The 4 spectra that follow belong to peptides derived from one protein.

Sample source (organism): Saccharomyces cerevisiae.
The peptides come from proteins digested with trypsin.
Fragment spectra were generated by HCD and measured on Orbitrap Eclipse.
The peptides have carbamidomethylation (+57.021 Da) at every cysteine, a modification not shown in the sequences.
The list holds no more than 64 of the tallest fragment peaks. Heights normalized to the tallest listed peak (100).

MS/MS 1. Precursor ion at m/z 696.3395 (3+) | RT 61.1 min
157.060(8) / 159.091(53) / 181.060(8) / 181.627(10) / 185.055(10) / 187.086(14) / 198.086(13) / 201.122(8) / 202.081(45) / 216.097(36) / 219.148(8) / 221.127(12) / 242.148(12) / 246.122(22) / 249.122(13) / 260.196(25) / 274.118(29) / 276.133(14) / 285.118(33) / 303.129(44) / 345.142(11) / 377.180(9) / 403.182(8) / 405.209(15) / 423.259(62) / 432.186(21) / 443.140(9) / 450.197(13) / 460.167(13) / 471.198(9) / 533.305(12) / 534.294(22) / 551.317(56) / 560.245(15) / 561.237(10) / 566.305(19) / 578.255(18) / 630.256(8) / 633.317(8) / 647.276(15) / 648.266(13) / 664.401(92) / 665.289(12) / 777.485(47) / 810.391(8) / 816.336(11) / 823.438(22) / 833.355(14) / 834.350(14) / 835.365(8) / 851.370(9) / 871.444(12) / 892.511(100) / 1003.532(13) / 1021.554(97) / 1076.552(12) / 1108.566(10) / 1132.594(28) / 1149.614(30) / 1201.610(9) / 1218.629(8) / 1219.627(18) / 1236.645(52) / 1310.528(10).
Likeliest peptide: SNTFQSWSQEDLLQYLK (confidence 99%)
Annotation:
mz,ion
159.091,imm. W
185.055,b2-NH3
198.086,int(NT-H2O)
202.081,b2
216.097,int(NT)
221.127,int(TF-CO)
242.148,int(LQ)
246.122,int(SW-CO)
249.122,int(TF)
260.196,y2
274.118,int(SW)
276.133,int(FQ)
285.118,b3-H2O
303.129,b3
345.142,int(SQE)
377.180,int(TFQ)
405.209,int(LQY)
423.259,y3
432.186,b4-H2O
450.197,b4
460.167,int(SQED)
533.305,y4-H2O
534.294,y4-NH3
551.317,y4
560.245,b5-H2O
566.305,y9-H2O++
578.255,b5
647.276,b6-H2O
648.266,b6-NH3
664.401,y5
665.289,b6
777.485,y6
833.355,b7-H2O
851.370,b7
892.511,y7
1021.554,y8
1132.594,y9-NH3
1149.614,y9
1218.629,y10-H2O
1219.627,y10-NH3
1236.645,y10
1310.528,b11

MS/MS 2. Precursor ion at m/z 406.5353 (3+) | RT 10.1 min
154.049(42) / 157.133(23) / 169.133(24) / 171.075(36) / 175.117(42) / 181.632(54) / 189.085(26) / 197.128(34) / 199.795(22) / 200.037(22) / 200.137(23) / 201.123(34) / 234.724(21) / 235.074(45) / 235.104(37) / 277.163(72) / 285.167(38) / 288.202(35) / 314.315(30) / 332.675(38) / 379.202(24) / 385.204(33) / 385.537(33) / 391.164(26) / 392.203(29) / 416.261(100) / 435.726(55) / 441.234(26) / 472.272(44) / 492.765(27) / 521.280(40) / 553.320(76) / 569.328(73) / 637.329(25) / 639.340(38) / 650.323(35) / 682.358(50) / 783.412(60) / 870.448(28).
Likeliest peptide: SM[Oxidation]LSTEHQLR (confidence 99%)
Annotation:
mz,ion
171.075,b2-CH4SO
175.117,y1
189.085,int(ST)
201.123,int(LS)
235.074,b2
277.163,y4++
288.202,y2
332.675,y5-H2O++
385.204,p-CH4SO+++
385.537,p-CH4SO+++ isotope
392.203,y6++
416.261,y3
435.726,y7++
553.320,y4
682.358,y5
783.412,y6
870.448,y7

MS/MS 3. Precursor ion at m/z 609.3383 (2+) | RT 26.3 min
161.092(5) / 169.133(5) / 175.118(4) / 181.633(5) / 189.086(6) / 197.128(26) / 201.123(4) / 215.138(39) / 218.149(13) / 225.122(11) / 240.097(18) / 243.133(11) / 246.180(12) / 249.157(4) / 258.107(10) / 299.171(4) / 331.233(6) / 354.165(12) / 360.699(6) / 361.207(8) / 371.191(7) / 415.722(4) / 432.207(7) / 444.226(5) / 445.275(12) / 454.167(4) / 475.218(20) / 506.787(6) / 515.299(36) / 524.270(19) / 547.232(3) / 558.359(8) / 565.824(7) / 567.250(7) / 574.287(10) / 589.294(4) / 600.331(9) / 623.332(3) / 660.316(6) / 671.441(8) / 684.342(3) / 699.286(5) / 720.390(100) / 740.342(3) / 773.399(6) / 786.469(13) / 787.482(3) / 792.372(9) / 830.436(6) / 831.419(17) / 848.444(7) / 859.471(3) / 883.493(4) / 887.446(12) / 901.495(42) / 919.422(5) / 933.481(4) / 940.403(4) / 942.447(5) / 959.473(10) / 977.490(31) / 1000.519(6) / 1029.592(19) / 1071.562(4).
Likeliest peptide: STKDDLINLAK (confidence 99%)
Annotation:
mz,ion
161.092,a2
189.086,b2
201.123,y2-NH3
218.149,y2
299.171,b3-H2O
331.233,y3
432.207,b4
444.226,b8++
445.275,y4
506.787,y9-NH3++
515.299,y9++
547.232,b5
558.359,y5
565.824,y10++
600.331,p-H2O++
660.316,b6
671.441,y6
773.399,b7
786.469,y7
883.493,y8-H2O
887.446,b8
901.495,y8
1000.519,b9
1029.592,y9
1071.562,b10

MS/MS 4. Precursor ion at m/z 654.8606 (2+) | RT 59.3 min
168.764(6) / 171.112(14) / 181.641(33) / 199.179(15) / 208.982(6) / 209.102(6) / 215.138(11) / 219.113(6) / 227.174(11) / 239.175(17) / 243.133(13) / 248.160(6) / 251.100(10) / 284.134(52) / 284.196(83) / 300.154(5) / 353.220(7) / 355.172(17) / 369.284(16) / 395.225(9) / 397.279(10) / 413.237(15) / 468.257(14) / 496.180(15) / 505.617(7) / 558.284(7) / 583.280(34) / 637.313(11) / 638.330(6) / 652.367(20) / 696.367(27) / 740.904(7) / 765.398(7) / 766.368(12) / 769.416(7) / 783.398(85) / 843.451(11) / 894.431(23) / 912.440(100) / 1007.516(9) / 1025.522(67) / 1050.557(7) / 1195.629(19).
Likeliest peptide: LGLLESLDLAHQ (confidence 99%)
Annotation:
mz,ion
171.112,b2
199.179,int(LL-CO)
209.102,int(AH)
215.138,int(LE-CO)
227.174,int(LL)
243.133,int(LE)
284.134,y2
284.196,b3
300.154,int(DLA)
355.172,y3
369.284,a4
397.279,b4
413.237,int(GLLE)
468.257,y4
583.280,y5
696.367,y6
766.368,y7-NH3
783.398,y7
894.431,y8-H2O
912.440,y8
1007.516,y9-H2O
1025.522,y9
1195.629,y11

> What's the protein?
Meiotic sister chromatid recombination protein 1 (MSC1, Q03104).

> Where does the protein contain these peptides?
LGLLESLDLAHQ (214-225), SMLSTEHQLR (360-369), SNTFQSWSQEDLLQYLK (444-460), STKDDLINLAK (470-480).

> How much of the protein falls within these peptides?
50 of 513 residues, which is 10%.